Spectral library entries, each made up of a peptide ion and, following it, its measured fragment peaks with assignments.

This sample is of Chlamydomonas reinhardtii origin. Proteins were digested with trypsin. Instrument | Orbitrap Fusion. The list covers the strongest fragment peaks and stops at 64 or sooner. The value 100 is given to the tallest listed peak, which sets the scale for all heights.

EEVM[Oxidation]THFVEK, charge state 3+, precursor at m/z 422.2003
	102.0549;13 (a1)
	120.0808;51 (immonium F)
	129.1022;71 (y1-H2O)
	130.0862;37 (y1-NH3)
	136.0756;20
	143.1177;29
	147.1126;39 (y1)
	155.0814;17
	166.0862;33
	171.1127;38
	175.1188;31
	183.0762;17
	183.1126;30
	187.1436;20
	195.0761;43
	201.1231;30
	207.1123;15
	213.0865;21
	215.1391;13
	231.1129;15
	232.1402;54
	236.1368;16
	236.6388;17
	240.1337;23
	241.0816;26 (b2-H2O)
	258.1444;25 (y2-H2O)
	276.1551;19 (y2)
	286.1507;14
	293.8876;14
	294.1440;22
	314.6736;30
	315.2020;17
	316.6940;13
	330.1784;27 (y5 2+)
	347.1668;17
	360.1982;36
	399.6922;15
	445.2151;18 (y7-H2O 2+)
	446.2354;46
	454.2200;34 (y7 2+)
	471.2303;16
	471.2664;21
	471.7546;17 (y8-CH4SO 2+)
	488.2570;29
	499.2630;15
	503.7549;23 (y8 2+)
	522.2915;29 (y4)
	527.2700;13
	531.2883;13
	602.3246;61
	610.2939;15
	628.3039;22
	628.3417;29
	629.3729;15
	635.3247;23
	659.3497;31 (y5)
	670.4056;13
	673.3622;31
	697.3288;16
	730.3837;100
	760.4000;16 (y6)
	1020.4333;13
	1044.1105;16
	1066.4000;13
Confidence: firm

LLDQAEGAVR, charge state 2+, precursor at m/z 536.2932
	116.0704;3
	149.0448;26
	152.0566;6
	157.1335;3
	167.0553;7
	171.0762;5
	173.4848;9
	175.1188;4 (y1)
	187.1440;51
	199.1803;25 (a2)
	215.1387;10
	217.8196;3
	221.0841;7
	223.0632;6
	227.1751;7 (b2)
	237.2019;3
	239.0947;6
	242.1132;6
	257.1239;3
	262.1395;3
	281.0507;67
	297.0824;4
	299.0613;100
	314.0817;3
	333.1772;3
	341.0171;3
	342.2018;3 (b3)
	344.9758;10
	357.1763;4
	357.1907;3
	359.0279;13
	364.4553;3
	375.6241;3
	402.2457;7 (y4)
	404.2141;3
	415.0360;46
	415.0518;3
	455.2605;4
	503.1066;36
	503.2826;8
	519.1387;9
	531.2880;8 (y5)
	596.0709;3
	602.3253;16 (y6)
	602.3502;5
	626.1519;3
	673.3878;5
	681.2920;4
	698.3174;7
	713.3577;6 (y7-NH3)
	730.3845;7 (y7)
	740.4093;4
	787.4297;11
	811.4023;4
	818.4349;3
	820.8338;3
	845.4103;42 (y8)
	858.4667;49
	858.5110;3
	882.4407;8
	939.0924;3
	958.4954;9 (y9)
	984.4771;3
	1012.0444;3
Confidence: firm